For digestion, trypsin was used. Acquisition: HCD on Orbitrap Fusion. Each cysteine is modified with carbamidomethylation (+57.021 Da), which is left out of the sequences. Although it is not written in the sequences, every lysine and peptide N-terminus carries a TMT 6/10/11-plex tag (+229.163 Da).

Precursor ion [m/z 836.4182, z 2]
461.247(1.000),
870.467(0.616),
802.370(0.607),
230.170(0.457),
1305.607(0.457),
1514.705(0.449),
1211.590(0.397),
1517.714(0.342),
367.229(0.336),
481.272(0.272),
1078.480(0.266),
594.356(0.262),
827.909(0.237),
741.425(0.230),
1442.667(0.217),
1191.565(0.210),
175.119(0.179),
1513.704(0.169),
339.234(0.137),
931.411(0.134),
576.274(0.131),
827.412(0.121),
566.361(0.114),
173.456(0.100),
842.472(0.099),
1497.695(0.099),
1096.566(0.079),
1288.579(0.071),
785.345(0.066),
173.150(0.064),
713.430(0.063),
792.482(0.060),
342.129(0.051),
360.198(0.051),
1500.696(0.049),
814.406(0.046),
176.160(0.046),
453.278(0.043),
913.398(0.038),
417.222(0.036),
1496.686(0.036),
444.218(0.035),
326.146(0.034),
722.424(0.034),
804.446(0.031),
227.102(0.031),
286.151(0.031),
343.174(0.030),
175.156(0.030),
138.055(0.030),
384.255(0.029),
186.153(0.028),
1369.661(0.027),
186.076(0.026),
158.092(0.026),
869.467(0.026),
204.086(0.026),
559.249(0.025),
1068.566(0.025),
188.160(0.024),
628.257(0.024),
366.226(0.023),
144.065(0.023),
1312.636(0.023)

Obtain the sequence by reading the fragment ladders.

The 2+ precursor at m/z 836.4182 corresponds to a neutral mass of 1670.822 Da.

y series, C-terminal end first, starting from the mass of water plus a proton (19.018):
y1 175.119: +156.101 = R
y3 360.198: +185.079 = a gap that may be A + N, or G + Q (this step gives no order)
y4 461.247: +101.049 = T
y5 576.274: +115.027 = D
y7 802.370: +226.096 = a gap that may be E + P (this step gives no order)
y8 931.411: +129.041 = E
y9 1078.480: +147.069 = F
y10 1191.565: +113.085 = L/I
y11 1305.607: +114.042 = N
From: last y ion; to: whole peptide (MH+); difference: 366.22 = H with the terminal +229.16

b ions, from the N-terminus, starting at a proton (1.007):
b1 367.229: +366.222 = H with the terminal +229.16
b2 481.272: +114.043 = N
b3 594.356: +113.084 = L/I
b4 741.425: +147.069 = F
b5 870.467: +129.042 = E
b7 1096.566: +226.099 = a gap that may be E + P (this step gives no order)
b8 1211.590: +115.024 = D
b9 1312.636: +101.046 = T
b10 1369.661: +57.025 = G
From the last b ion up to MH+ less water: 284.16 = a gap that may be Q + R (this step gives no order)

Across the two ladders, b 1369.661 to the complement of y 175.119: 128.06 = Q

These singly charged ions give only part of the sequence: HNLFE<226.099>DTGQR. Each L may be isoleucine.

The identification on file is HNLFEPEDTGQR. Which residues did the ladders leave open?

226.099 Da is PE, whose residues add up to 226.095.
Whole peptide: calculated 1670.822 Da, measured 1670.822.

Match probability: 99%
Assignments:
158.09	y1-NH3
175.12	y1
227.10	int. EP
230.17	whole tag
286.15	y2-NH3
339.23	a1
342.13	int. PED
343.17	y3-NH3
360.20	y3
367.23	b1
444.22	y4-NH3
453.28	a2
461.25	y4
481.27	b2
559.25	y5-NH3
566.36	a3
576.27	y5
594.36	b3
628.26	int. PEDTGQ
713.43	a4
741.43	b4
785.35	y7-NH3
802.37	y7
827.41	precursor-H2O++
827.91	precursor-NH3++
842.47	a5
870.47	b5
913.40	y8-H2O
931.41	y8
1068.57	a7
1078.48	y9
1096.57	b7
1191.57	y10
1211.59	b8
1288.58	y11-NH3
1305.61	y11
1312.64	b9
1369.66	b10